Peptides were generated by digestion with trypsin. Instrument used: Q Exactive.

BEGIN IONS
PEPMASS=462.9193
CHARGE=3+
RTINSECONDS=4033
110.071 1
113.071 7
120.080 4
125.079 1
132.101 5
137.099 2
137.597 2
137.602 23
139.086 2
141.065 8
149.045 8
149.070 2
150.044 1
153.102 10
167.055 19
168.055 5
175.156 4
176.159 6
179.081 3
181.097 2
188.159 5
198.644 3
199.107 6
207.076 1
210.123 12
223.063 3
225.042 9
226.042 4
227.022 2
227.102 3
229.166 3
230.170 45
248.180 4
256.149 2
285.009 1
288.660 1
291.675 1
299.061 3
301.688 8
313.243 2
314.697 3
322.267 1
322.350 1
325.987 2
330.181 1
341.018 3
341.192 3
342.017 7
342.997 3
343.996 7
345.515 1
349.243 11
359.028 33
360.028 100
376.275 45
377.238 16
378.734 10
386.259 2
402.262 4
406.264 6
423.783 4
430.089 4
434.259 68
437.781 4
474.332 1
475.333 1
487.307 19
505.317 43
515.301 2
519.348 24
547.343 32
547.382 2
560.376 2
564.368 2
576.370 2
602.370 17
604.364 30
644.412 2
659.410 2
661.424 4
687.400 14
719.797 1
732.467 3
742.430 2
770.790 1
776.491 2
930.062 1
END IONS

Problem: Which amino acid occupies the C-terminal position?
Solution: Lysine, written K.

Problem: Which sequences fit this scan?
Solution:
1. (tmt)-FGLGT(ph)PEK(tmt): very strong

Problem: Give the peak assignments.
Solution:
| m/z | ion |
|---|---|
| 434.259 | b2 |
| 230.170 | whole tag |
| 376.275 | y1 |
| 505.317 | y2 |
| 547.343 | b3 |
| 604.364 | b4 |
| 519.348 | a3 |
| 487.307 | y2-H2O |
| 602.370 | y3 |
| 377.238 | b1 |
| 687.400 | b5-H3PO4 |
| 349.243 | a1 |
| 301.688 | y3^2+ |
| 199.107 | internal PE-CO |
| 406.264 | a2 |
| 120.080 | imm F |
| 227.102 | internal PE |
| 576.370 | a4 |
| 742.430 | y5-H3PO4 |